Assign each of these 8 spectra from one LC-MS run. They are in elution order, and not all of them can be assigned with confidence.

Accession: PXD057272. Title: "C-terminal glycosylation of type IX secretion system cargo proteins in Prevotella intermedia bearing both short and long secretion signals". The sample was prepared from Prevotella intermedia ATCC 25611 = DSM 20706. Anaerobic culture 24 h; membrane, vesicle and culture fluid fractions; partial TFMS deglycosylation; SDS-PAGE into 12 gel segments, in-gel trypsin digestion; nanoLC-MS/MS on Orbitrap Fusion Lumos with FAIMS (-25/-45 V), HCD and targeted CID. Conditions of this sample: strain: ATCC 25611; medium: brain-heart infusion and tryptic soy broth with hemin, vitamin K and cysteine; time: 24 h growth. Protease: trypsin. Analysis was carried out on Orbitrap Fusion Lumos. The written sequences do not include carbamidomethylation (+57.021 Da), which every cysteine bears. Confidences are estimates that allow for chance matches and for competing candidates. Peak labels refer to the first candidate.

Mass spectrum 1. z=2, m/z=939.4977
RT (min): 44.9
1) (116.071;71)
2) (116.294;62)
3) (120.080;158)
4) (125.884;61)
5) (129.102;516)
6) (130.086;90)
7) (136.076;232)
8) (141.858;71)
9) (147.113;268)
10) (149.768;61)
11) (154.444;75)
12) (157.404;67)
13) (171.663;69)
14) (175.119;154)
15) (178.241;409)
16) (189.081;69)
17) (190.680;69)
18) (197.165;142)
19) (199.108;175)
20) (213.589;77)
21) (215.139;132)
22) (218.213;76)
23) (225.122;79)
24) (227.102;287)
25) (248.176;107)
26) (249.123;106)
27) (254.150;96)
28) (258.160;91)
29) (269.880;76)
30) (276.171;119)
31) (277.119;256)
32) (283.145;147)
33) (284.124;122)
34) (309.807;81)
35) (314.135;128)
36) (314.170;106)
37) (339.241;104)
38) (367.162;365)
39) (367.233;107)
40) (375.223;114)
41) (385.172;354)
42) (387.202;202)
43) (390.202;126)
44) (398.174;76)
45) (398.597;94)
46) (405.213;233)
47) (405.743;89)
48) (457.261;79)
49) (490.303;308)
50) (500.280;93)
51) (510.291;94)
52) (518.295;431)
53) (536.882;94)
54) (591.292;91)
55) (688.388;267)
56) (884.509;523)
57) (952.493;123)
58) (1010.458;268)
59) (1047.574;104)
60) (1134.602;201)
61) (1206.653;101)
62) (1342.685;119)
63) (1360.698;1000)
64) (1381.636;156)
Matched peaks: 147.113 y1, 375.223 y3, 688.388 y6, 884.509 y8, 1047.574 y9, 1134.602 y10, 276.171 b2, 405.213 b3, 518.295 b4, 129.102 y1-H2O, 130.086 y1-NH3, 258.160 b2-H2O, 387.202 b3-H2O, 248.176 a2, 490.303 a4, 199.108 int PE-CO, 227.102 int PE, 249.123 int FE-CO, 254.150 int PVG, 277.119 int FE, 314.135 int PES, 314.170 int GIE[Methyl], 367.233 int PVGI, 390.202 int FEI, 510.291 int PVGIE[Methyl], 120.080 F immonium, 136.076 Y immonium
Call: KFEIPESYPVGIE[Methyl]LDK (moderate)

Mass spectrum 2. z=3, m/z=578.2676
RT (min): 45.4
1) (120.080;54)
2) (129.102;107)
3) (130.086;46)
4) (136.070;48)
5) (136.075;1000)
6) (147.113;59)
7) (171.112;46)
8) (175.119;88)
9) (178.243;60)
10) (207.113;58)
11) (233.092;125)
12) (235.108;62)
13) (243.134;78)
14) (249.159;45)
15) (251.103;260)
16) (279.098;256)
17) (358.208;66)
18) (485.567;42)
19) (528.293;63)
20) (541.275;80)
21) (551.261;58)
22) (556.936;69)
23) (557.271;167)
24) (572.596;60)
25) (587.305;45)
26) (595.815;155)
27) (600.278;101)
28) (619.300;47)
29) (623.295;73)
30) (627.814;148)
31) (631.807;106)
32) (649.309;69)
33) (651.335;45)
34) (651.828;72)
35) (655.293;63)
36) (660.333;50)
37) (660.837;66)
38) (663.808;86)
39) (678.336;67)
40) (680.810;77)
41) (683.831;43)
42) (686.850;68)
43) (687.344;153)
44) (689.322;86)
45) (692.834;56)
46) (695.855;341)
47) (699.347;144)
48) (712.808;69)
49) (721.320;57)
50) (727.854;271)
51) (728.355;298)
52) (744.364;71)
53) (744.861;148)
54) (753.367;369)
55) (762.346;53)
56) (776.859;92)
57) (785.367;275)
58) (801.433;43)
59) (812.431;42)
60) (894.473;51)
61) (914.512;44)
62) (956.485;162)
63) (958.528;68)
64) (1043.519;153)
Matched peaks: -
Call: no reliable match

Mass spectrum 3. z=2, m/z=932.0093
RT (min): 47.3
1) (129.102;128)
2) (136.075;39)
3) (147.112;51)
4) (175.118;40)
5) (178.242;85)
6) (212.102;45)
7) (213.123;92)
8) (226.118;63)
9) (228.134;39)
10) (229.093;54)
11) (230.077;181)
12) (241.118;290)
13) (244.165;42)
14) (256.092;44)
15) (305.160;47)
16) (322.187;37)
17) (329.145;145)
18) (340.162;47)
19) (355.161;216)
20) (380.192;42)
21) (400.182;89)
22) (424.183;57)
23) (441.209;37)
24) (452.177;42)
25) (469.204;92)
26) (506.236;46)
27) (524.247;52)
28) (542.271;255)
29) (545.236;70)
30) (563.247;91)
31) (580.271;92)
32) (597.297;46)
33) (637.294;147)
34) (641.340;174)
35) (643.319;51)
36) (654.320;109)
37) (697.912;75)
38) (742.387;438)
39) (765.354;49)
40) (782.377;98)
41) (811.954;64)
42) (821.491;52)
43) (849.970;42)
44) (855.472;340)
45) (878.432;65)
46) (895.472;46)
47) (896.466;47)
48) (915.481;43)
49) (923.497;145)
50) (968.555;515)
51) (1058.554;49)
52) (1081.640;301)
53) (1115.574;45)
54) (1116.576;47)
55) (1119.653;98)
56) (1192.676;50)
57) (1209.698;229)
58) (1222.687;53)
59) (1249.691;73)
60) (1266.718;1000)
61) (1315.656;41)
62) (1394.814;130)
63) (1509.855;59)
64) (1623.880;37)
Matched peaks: 322.187 y2, 542.271 y4, 641.340 y5, 742.387 y6, 855.472 y7, 968.555 y8, 1081.640 y9, 1209.698 y10, 1266.718 y11, 1394.814 y12, 697.912 y12^2+, 811.954 y14^2+, 241.118 b2, 355.161 b3, 469.204 b4, 597.297 b5, 654.320 b6, 782.377 b7, 1222.687 b11, 305.160 y2-NH3, 1192.676 y10-NH3, 1249.691 y11-NH3, 452.177 b4-NH3, 580.271 b5-NH3, 637.294 b6-NH3, 765.354 b7-NH3, 878.432 b8-NH3, 213.123 a2, 441.209 a4, 923.497 p-NH3^2+, 229.093 int NN, 230.077 int DN, 136.075 Y immonium
Call: [Delta:H(2)C(2)]-VDNNKGQILLTVGYRF (strong)
Calculated mass: 1862.0050 Da | Bond coverage: 12 of 15

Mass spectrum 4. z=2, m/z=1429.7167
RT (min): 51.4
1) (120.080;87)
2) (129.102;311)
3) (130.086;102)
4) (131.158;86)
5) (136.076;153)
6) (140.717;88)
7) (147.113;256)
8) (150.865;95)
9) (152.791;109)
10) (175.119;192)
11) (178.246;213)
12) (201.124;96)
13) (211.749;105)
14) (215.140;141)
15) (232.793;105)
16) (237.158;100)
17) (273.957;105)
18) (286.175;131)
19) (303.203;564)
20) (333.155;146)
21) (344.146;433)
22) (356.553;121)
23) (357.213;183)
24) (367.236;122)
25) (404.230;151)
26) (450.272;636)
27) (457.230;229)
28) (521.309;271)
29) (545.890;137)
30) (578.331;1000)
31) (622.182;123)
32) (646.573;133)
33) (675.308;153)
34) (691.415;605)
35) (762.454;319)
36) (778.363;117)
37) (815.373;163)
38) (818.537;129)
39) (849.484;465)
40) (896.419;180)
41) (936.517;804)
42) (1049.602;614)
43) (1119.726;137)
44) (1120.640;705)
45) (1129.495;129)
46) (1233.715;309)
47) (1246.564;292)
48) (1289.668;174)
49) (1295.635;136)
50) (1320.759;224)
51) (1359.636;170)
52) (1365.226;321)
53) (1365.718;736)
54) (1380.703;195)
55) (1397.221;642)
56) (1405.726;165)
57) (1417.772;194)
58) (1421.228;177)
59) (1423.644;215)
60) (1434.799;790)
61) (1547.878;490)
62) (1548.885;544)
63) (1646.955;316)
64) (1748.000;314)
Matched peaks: 147.113 y1, 303.203 y3, 450.272 y4, 521.309 y5, 578.331 y6, 691.415 y7, 762.454 y8, 849.484 y9, 936.517 y10, 1049.602 y11, 1120.640 y12, 1233.715 y13, 1320.759 y14, 1434.799 y15, 1547.878 y16, 129.102 y1-H2O, 130.086 y1-NH3, 286.175 y3-NH3, 1417.772 y15-NH3, 201.124 int SL, 333.155 int GAFG, 120.080 F immonium, 1548.885 y16 iso1
Call: VKGDQMGMCATMINSLALSSALGAFGVK with an M+1 precursor (strong)
Elemental formula: C121H205N33O38S4 | Calculated mass: 2856.4006 Da | Bond coverage: 15 of 27

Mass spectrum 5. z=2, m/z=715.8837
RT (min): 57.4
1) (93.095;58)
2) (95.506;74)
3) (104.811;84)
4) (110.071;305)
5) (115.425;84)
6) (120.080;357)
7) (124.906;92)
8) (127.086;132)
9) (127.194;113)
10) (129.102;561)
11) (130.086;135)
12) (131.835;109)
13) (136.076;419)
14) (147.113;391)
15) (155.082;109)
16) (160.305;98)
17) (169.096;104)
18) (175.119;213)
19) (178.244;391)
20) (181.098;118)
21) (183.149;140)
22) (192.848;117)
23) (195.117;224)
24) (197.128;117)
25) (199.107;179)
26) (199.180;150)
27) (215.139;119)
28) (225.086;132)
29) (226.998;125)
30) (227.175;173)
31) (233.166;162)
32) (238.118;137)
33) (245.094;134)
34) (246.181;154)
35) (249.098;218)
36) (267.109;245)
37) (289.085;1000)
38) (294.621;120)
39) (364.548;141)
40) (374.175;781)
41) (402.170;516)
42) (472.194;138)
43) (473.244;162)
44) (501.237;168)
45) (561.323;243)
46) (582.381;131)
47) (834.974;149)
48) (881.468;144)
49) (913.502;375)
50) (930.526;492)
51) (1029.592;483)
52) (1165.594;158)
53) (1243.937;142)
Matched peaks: 147.113 y1, 246.181 y2, 561.323 y5, 930.526 y8, 1029.592 y9, 289.085 b2, 402.170 b3, 501.237 b4, 129.102 y1-H2O, 130.086 y1-NH3, 913.502 y8-NH3, 225.086 b2-CH4SO, 374.175 a3, 473.244 a4
Call: [Delta:H(2)C(2)]-M[Oxidation]DLVQQLSDIVK (strong)
Calculated mass: 1429.7487 Da | Bond coverage: 6 of 11

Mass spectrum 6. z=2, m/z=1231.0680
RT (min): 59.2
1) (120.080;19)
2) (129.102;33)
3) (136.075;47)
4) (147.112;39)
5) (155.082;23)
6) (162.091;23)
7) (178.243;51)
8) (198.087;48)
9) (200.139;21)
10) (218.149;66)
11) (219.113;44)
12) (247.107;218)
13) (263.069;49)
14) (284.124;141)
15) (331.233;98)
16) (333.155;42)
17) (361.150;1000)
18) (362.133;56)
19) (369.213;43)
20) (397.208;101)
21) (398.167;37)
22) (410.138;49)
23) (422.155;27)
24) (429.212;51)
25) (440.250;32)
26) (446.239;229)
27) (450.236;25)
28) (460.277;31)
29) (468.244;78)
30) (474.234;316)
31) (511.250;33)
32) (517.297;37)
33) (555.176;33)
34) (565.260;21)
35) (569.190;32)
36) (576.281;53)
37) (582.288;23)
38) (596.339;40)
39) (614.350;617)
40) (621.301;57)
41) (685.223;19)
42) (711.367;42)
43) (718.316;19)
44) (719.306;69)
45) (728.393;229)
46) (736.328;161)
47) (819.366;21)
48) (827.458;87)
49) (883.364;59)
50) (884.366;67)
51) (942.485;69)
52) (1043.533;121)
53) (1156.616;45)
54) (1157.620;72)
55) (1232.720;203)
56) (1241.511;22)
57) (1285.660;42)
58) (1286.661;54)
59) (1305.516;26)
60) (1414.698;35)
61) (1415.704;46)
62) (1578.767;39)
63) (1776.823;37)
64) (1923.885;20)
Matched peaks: 147.112 y1, 218.149 y2, 331.233 y3, 460.277 y4, 517.297 y5, 614.350 y6, 728.393 y7, 827.458 y8, 942.485 y9, 1043.533 y10, 1156.616 y11, 1285.660 y12, 1414.698 y13, 884.366 b7, 1305.516 b10, 129.102 y1-H2O, 200.139 y2-H2O, 596.339 y6-H2O, 711.367 y7-NH3, 284.124 int PGE, 397.208 int PGEL, 398.167 int NPGE, 410.138 int DMY, 422.155 int YEE, 468.244 int PGELA, 120.080 F immonium, 136.075 Y immonium, 1286.661 y12 iso1, 1415.704 y13 iso1
Call: [Carbamyl]-YGNLFDMYEEITDVNPGELAK (moderate)

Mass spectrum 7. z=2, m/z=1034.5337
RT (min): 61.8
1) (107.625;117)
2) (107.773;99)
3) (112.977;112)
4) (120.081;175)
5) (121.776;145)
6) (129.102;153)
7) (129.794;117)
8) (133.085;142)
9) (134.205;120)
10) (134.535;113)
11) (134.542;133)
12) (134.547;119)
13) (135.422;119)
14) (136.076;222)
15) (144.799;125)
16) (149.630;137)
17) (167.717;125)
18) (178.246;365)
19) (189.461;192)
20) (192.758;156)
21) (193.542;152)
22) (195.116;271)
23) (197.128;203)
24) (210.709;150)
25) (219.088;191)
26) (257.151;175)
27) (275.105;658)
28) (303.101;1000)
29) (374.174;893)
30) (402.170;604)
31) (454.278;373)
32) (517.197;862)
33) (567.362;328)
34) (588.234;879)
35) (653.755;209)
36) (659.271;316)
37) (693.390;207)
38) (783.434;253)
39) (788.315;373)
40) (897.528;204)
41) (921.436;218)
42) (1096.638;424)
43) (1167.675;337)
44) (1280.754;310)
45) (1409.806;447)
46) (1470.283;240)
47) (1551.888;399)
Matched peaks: 454.278 y4, 567.362 y5, 783.434 y7, 1096.638 y10, 1167.675 y11, 1280.754 y12, 1409.806 y13, 1551.888 y15, 303.101 b2, 402.170 b3, 517.197 b4, 588.234 b5, 659.271 b6, 788.315 b7, 129.102 y1-H2O, 275.105 a2, 374.174 a3
Call: [Delta:H(2)C(2)]-M[Oxidation]EVDAAELASLLTDLHVAK (strong)
Calculated mass: 2067.0558 Da | Bond coverage: 11 of 18

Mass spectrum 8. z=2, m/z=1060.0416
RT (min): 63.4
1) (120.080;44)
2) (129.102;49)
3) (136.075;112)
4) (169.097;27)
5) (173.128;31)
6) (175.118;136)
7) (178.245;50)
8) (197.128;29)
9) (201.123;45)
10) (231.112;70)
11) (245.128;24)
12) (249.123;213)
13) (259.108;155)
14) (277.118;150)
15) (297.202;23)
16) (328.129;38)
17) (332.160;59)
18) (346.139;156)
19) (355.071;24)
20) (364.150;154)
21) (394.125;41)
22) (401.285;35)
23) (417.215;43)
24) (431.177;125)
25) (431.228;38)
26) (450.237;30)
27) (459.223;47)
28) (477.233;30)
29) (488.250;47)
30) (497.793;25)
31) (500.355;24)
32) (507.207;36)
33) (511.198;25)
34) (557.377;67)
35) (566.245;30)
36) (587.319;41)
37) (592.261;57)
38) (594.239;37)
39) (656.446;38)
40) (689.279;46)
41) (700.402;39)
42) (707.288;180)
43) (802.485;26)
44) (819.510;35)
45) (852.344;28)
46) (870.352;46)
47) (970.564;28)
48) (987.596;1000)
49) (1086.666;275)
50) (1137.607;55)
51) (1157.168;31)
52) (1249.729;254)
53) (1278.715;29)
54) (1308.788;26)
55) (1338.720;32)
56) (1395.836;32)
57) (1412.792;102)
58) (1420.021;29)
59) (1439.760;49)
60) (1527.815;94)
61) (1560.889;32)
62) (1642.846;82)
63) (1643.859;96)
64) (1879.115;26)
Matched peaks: 175.118 y1, 401.285 y3, 500.355 y4, 557.377 y5, 656.446 y6, 819.510 y7, 987.596 y9, 1086.666 y10, 1249.729 y11, 1412.792 y12, 1527.815 y13, 1642.846 y14, 277.118 b2, 364.150 b3, 477.233 b4, 592.261 b5, 707.288 b6, 870.352 b7, 802.485 y7-NH3, 970.564 y9-NH3, 259.108 b2-H2O, 346.139 b3-H2O, 459.223 b4-H2O, 689.279 b6-H2O, 852.344 b7-H2O, 249.123 a2, 169.097 int PA, 173.128 int SL-CO, 197.128 int VP, 201.123 int SL, 332.160 int PAY, 394.125 int DDY, 431.177 int SLDD, 431.228 int YVPA, 488.250 int PAYVG, 507.207 int LDDY, 587.319 int PAYVGV, 136.075 Y immonium, 1643.859 y14 iso1
Call: [Acetyl]-AYSLDDYYVPAYVGVLIR (strong)
Elemental formula: C101H147N21O29 | Calculated mass: 2118.0674 Da | Bond coverage: 14 of 17